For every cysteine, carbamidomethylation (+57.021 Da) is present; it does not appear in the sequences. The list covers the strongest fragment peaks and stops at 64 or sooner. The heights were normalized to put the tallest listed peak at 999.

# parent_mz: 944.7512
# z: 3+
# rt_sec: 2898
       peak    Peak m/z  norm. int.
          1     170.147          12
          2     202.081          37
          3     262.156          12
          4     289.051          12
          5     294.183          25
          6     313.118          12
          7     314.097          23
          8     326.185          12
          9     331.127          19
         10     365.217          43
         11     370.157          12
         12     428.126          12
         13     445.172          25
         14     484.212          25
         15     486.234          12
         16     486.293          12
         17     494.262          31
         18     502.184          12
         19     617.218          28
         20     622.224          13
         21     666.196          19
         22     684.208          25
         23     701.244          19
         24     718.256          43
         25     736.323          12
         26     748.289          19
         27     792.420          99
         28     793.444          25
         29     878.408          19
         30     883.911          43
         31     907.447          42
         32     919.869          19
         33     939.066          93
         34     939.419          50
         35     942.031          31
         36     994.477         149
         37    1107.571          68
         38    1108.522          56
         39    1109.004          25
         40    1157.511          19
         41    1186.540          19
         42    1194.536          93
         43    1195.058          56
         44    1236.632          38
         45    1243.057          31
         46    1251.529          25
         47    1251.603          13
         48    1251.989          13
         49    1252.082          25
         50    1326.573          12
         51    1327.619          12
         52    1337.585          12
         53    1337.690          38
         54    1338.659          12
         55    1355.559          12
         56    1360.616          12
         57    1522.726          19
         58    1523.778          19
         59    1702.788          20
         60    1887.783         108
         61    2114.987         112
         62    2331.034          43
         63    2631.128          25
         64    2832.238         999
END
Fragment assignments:
b2+ 202.081
y2+ 294.183
b3-H2O+ 313.118
b3-NH3+ 314.097
b3+ 331.127
y3+ 365.217
b4-NH3+ 428.126
b4+ 445.172
y4+ 494.262
b5+ 502.184
b6+ 617.218
b7-NH3+ 701.244
b7+ 718.256
b14++ 748.289
y7+ 792.420
y16++ 883.911
y8+ 907.447
b17++ 919.869
p-NH3+++ 939.066
y9+ 994.477
y10+ 1107.571
y20++ 1108.522
y21-NH3++ 1157.511
y22++ 1194.536
y11+ 1236.632
y23-NH3++ 1243.057
y23++ 1251.529
y12+ 1337.690
y14+ 1522.726
y19+ 2114.987
y21+ 2331.034
y24+ 2631.128
p+ 2832.238
Top hit: SNENGDTPNHPM(+15.99)GQTELSDGQLEAFK, near certain, 99%
Monoisotopic mass: 2831.2304 Da | Precursor error: +0.5 ppm | Matched intensity: 78% | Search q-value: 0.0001 | Order not fixed by the main ion series: S1-N2, P8-H10, P11-M12, G13-Q14, G20-L22, F25-K26

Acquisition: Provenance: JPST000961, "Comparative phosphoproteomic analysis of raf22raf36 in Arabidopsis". Organism(s): Arabidopsis thaliana. The proteins had been digested by trypsin. Tandem mass spectra were obtained on TripleTOF 5600.